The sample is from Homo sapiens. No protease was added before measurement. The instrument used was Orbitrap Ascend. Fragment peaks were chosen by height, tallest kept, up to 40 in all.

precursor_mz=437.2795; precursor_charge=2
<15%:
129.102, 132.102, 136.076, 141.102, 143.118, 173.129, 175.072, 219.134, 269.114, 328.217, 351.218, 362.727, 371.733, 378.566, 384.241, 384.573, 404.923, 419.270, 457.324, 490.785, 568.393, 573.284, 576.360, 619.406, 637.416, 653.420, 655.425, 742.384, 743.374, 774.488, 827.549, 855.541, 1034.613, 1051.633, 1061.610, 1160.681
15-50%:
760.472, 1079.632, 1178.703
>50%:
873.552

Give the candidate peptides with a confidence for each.
VARLKSSL
ID confidence: 95%
Alternatives: -

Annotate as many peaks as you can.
[(873.552, "p"), (568.393, "b(5)"), (132.102, "y(1)"), (371.733, "b(7)(2+)"), (219.134, "y(2)"), (774.488, "y(7)"), (655.425, "b(6)"), (328.217, "b(6)(2+)"), (637.416, "b(6)-18"), (362.727, "b(7)-18(2+)"), (143.118, "a(2)")]

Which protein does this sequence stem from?
T-cell activation Rho GTPase-activating protein (TAGAP, Q8N103), residues 362 to 369.